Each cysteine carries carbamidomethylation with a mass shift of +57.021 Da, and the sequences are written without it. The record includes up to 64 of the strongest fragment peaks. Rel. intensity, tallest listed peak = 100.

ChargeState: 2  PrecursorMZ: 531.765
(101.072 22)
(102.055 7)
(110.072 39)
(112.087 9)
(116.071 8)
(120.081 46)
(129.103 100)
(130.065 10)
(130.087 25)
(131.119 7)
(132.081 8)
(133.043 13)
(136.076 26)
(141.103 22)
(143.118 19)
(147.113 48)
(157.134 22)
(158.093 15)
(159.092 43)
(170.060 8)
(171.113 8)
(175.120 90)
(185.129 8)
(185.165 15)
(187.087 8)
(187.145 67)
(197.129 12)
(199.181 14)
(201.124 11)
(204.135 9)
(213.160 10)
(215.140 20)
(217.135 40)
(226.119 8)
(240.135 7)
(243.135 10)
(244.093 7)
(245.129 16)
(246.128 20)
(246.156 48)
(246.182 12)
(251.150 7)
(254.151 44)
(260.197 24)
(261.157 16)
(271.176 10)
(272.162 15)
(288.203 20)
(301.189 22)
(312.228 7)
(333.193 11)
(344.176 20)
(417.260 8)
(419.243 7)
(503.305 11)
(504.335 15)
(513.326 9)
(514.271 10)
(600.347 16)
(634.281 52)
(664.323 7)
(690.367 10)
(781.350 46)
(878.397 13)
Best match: ALPFGSEDAR
P(correct): 99%
Modifications: none | Elemental formula: C46H71N13O16 | Explained intensity: 27% | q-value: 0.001 | Protein: Glycogenin (gnn, V5ILS6) | Position in protein: 579-588 | Taxon: Neurospora crassa | Measured neutral mass: 1061.515 Da | Residues the ladder does not order: A1-L2, G5-D8
Peak labels:
102.055  E immonium
112.087  R-NH3 immonium
120.081  F immonium
157.134  a2
158.093  y1-NH3
175.120  y1
185.129  b2
246.156  y2
634.281  y6
781.350  y7
878.397  y8

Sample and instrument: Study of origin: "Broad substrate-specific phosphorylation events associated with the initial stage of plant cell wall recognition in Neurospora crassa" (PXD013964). The sample was prepared from Neurospora crassa. Experimental condition: strain: FGSC 2489; genotype: wild type; medium: Vogel's salts, pre-grown on 2% sucrose; treatment: D-xylose; dose: 2 mM; time: 2 minute. Enzyme used for proteolysis: trypsin. Tandem mass spectra were obtained on Q Exactive.